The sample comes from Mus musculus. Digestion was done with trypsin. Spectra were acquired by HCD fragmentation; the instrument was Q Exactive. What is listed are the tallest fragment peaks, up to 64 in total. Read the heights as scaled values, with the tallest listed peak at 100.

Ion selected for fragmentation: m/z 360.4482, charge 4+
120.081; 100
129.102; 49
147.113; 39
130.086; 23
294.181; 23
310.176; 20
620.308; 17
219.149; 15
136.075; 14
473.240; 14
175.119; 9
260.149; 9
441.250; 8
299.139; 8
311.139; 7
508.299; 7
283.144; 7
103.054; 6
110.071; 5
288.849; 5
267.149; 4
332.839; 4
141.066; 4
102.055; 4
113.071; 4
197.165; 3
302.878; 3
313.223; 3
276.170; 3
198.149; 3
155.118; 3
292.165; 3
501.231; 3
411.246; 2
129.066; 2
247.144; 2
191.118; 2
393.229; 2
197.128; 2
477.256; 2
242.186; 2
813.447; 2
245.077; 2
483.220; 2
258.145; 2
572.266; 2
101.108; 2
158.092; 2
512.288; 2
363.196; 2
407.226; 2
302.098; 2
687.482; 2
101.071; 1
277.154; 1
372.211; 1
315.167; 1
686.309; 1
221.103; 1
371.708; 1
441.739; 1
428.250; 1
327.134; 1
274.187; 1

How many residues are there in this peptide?
Its length is 13 residues.

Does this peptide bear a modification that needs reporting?
Modifications to report: none.

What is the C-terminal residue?
It is lysine (K).

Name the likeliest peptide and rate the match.
1. KIAKDEGANAFFK: 0.99

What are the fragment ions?
101.071 (GA-CO internal) | 101.108 (a1) | 102.055 (E immonium) | 120.081 (F immonium) | 129.066 (GA internal) | 129.102 (y1-H2O) | 130.086 (y1-NH3) | 147.113 (y1) | 242.186 (b2) | 245.077 (DE internal) | 276.170 (y2-H2O) | 277.154 (y2-NH3) | 294.181 (y2) | 302.098 (DEG internal) | 313.223 (b3) | 315.167 (AKD internal) | 363.196 (b7-NH3^2) | 371.708 (b7^2) | 407.226 (b8^2) | 428.250 (IAKD internal) | 441.250 (y3) | 512.288 (y4) | 813.447 (b8)

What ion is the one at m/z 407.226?
The ion observed at m/z 407.226 is b8^2. It represents the first 8 residues (KIAKDEGA), charge 2+.

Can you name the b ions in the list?
b2, b3, b7 and b8.

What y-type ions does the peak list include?
y1, y2, y3 and y4.